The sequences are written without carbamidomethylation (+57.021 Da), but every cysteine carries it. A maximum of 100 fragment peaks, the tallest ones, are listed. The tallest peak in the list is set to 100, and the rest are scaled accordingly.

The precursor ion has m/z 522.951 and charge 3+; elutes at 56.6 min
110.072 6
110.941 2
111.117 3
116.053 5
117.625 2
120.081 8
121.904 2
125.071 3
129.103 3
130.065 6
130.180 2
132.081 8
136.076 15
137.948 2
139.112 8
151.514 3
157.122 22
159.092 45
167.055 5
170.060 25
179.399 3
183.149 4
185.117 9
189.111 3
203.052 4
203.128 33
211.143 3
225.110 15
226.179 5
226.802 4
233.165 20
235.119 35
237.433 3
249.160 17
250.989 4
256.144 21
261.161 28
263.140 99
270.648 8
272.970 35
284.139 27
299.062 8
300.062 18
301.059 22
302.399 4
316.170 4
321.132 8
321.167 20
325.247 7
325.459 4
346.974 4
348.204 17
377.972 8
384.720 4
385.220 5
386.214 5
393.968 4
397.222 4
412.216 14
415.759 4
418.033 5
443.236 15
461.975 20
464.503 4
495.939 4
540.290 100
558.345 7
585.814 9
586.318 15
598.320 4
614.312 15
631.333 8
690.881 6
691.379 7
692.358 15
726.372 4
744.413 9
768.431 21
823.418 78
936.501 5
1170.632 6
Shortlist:
#1 WPLPHIPWPGPNR (0.99)
Mods: none; Calculated monoisotopic mass: 1565.8256 Da; Taxon: Homo sapiens; Measured neutral mass: 1565.831 Da; Order not shown by the fragments: P4-H5, P11-R13
Peaks accounted for:
110.07: Imm-H
159.09: Imm-W
256.14: a2+
270.65: y5++
284.14: b2+
316.17: b5++
348.20: internal-LPH
386.21: y3+
397.22: b3+
412.22: y7++
443.24: y4+
540.29: y5+
585.81: y10++
631.33: b5+
690.88: y12++
691.38: y12++ isotope
726.37: y6+
744.41: b6+
823.42: y7+
936.50: y8+
1170.63: y10+

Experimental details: Species of origin: Homo sapiens. Fragmentation | HCD.